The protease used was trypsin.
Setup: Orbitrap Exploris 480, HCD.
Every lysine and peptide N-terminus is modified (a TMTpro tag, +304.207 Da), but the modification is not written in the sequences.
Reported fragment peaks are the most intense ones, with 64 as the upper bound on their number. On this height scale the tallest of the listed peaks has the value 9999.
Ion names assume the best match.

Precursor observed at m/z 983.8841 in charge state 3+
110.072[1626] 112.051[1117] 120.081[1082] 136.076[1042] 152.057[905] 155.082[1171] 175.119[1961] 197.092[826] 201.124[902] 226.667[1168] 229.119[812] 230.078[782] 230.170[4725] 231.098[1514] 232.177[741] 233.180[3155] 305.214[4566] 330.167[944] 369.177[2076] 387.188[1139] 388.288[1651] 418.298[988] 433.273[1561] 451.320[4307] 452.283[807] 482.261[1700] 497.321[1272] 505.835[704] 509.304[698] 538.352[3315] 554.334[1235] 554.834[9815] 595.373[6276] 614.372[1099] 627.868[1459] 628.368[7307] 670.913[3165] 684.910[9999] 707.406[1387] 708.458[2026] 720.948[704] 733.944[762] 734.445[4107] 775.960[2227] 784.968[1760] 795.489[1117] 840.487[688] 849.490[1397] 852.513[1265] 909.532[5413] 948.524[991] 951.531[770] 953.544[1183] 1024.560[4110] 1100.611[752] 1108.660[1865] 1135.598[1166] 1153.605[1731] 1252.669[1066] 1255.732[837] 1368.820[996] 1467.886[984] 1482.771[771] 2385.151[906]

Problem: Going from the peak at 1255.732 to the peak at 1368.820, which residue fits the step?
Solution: The match is leucine or isoleucine (L/I): gap 113.088, residue mass 113.084.

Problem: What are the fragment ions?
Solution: 120.081 immonium F | 201.124 internal VT | 229.119 internal EV | 230.078 internal N(deam)GG | 231.098 internal TE | 305.214 tag ion | 330.167 internal VTE | 433.273 b1 | 451.320 y1 | 497.321 b4^2 | 538.352 y2 | 554.834 b5^2 | 595.373 y3 | 628.368 b6^2 | 684.910 b7^2 | 708.458 y4 | 734.445 b8^2 | 775.960 b9-H2O^2 | 784.968 b9^2 | 795.489 y5 | 840.487 b10-H2O^2 | 849.490 b10^2 | 852.513 y6 | 909.532 y7 | 1024.560 y8 | 1108.660 b5 | 1135.598 y9-H2O | 1153.605 y9 | 1252.669 y10 | 1255.732 b6 | 1368.820 b7 | 1467.886 b8 | 1482.771 y12

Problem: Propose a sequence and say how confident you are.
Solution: QKGADFLVTEVEN(deam)GGSLGSK [99%]

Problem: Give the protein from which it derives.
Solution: Pyruvate kinase PKM (PKM, P14618), residues 187 to 206.

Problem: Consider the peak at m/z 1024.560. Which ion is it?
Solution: Ion: y8. m/z: 1024.560. Corresponds to the last 8 residues (NGGSLGSK), charge 1+.

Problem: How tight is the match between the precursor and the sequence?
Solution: Taking 983.8832 as the calculated m/z, the error equals +1.0 ppm.

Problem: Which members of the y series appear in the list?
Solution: y1, y2, y3, y4, y5, y6, y7, y8, y9, y10 and y12.